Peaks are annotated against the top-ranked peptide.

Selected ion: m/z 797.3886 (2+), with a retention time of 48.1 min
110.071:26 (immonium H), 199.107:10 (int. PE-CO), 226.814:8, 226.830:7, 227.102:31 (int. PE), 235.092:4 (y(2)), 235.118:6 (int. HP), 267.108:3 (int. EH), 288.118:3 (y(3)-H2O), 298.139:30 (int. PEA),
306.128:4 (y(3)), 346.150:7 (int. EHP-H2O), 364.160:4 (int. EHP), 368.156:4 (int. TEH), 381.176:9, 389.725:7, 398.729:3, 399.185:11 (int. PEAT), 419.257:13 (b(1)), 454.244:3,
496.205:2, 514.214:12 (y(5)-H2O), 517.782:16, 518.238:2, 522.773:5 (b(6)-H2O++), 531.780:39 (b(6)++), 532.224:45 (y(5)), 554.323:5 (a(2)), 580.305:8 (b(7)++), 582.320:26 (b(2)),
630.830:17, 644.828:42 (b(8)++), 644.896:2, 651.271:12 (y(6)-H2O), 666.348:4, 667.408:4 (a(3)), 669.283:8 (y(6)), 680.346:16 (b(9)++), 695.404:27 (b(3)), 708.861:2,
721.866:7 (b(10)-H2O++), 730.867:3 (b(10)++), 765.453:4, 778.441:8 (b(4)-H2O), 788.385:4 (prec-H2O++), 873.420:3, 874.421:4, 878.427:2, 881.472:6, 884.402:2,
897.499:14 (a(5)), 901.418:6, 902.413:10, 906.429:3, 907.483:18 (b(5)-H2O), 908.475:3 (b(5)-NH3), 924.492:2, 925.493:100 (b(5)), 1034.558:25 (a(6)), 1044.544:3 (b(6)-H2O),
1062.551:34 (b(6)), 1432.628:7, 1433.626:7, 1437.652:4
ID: (+304.21)-NYLTEHPEATD
Match probability: 0.99
Modifications: a TMTpro tag on the N-terminus
Theoretical neutral mass: 1592.7643 Da
Error: -1.0 ppm
Share of listed intensity explained: 81%
Backbone bonds with an ion: 9 of 10
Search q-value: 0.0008
Precursor neutral mass: 1592.763 Da

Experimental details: Protease for the digest: trypsin. What were the spectra measured on? Orbitrap Fusion Lumos.